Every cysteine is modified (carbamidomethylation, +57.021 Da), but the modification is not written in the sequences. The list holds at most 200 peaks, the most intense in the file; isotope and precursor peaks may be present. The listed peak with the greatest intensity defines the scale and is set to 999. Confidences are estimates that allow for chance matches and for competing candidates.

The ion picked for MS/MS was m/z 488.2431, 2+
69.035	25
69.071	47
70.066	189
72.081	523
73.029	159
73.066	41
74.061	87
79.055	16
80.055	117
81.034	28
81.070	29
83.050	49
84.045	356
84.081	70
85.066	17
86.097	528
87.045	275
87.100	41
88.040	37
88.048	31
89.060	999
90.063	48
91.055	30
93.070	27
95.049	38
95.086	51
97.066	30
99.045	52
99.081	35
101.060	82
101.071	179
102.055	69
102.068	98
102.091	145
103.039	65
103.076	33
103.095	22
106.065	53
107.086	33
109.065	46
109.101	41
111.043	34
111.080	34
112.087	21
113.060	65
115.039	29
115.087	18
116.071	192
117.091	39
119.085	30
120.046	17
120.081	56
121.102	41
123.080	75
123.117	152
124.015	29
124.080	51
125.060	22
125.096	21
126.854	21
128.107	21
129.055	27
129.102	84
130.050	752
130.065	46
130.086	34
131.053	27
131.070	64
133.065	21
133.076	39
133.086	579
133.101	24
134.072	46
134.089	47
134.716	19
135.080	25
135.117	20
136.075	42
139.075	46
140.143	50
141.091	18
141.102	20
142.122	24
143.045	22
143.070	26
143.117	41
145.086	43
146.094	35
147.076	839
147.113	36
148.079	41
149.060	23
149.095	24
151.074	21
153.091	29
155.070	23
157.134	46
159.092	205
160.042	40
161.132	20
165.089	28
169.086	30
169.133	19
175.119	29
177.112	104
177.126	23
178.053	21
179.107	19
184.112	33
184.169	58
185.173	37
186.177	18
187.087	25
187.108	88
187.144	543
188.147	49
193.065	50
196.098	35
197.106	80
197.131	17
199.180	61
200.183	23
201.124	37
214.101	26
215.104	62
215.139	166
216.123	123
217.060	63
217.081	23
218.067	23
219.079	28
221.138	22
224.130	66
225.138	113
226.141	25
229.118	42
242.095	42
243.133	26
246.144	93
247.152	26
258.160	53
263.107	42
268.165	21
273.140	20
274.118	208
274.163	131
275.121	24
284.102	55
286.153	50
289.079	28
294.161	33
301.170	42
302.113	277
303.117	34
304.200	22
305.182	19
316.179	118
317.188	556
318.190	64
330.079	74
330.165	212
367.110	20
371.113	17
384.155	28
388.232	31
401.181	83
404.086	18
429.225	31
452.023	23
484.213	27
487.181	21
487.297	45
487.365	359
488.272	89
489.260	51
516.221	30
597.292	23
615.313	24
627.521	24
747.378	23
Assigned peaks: 72.081 imm(V); 74.061 a1; 84.045 imm(Q-NH3); 86.097 imm(L/I); 87.100 imm(L/I) isotope; 88.040 imm(D); 101.071 imm(Q); 130.050 y1-NH3; 131.053 y1-NH3 isotope; 147.076 y1; 148.079 y1 isotope; 159.092 imm(W); 187.144 a2; 188.147 a2 isotope; 197.131 b2-H2O; 215.139 b2; 229.118 y2-NH3; 246.144 y2; 330.165 b3; 401.181 DWV internal; 597.292 b5-H2O; 615.313 b5
Suggested sequence: TLDWVDVQ (prob. 80%)

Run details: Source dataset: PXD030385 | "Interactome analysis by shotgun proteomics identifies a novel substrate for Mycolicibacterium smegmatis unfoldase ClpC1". Organism of origin: Mycolicibacterium smegmatis MC2 155. Conditions of this sample: strain: MC2155; treatment: anti-FLAG co-immunoprecipitation. The digest was prepared with trypsin. The peptides were measured on Q Exactive.